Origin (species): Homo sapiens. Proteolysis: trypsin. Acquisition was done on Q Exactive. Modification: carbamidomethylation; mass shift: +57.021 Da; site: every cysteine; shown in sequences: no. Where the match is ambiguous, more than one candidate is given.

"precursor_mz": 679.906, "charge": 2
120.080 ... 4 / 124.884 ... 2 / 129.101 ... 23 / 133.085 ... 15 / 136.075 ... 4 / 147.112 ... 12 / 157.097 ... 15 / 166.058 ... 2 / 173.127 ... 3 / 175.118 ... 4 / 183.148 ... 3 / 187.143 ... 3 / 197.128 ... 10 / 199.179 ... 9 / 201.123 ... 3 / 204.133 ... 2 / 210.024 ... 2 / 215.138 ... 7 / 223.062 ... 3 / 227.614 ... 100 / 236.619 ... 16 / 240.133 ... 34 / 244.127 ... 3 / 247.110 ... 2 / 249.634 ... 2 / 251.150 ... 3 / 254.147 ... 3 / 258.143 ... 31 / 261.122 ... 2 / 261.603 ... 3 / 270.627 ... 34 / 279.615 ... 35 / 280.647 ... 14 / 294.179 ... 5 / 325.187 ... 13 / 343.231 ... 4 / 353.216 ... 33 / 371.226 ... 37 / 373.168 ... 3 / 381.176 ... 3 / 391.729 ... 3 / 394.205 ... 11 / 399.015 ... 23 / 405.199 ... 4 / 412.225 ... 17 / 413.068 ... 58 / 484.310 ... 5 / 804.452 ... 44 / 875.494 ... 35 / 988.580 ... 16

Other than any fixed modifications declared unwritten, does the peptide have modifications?
Yes. Reportable: carbamylation on the N-terminus.

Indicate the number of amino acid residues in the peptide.
Peptide length = 12 residues.

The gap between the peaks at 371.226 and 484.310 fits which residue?
A difference of 113.084 is observed; it matches leucine or isoleucine (L/I), residue mass 113.084.

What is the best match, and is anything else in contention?
  [+43.0058]-LTLLAPLNSVFK, 90%

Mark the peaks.
mz,ion
120.080,F immonium
129.101,a1
147.112,y1
157.097,b1
187.143,TL-CO internal
197.128,TL-H2O internal
215.138,TL internal
240.133,b2-H2O
258.143,b2
294.179,y2
325.187,PLN internal
343.231,a3
353.216,b3-H2O
371.226,b3
484.310,b4
804.452,y7
875.494,y8
988.580,y9

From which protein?
Transforming growth factor-beta-induced protein ig-h3 (TGFBI, Q15582), residues 410 to 421.

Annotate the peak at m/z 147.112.
For m/z 147.112, the assignment is y1: the last residue (K), charge 1+.

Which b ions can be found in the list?
b1, b2, b3 and b4.